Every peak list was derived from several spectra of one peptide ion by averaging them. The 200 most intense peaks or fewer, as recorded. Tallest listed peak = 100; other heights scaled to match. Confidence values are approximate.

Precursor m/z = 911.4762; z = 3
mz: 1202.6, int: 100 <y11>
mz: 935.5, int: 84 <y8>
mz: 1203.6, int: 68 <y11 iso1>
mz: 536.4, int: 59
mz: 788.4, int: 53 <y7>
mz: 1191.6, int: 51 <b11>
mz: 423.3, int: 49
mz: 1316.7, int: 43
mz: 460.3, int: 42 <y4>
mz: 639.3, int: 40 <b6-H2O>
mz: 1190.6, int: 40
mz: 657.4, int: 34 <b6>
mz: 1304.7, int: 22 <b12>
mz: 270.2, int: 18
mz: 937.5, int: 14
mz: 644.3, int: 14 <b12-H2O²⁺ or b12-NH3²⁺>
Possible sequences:
1) EETPVTPQPPDILLGPLFNDVQNAK (0.90)
Modifications: none | Elemental formula: C123H194N30O40 | Theoretical neutral mass: 2731.4069 Da | Share of listed intensity explained: 70% | Organism: Escherichia coli

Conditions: Derived from Escherichia coli. The fragments were produced by HCD. Fragment tolerance: 0.5 m/z.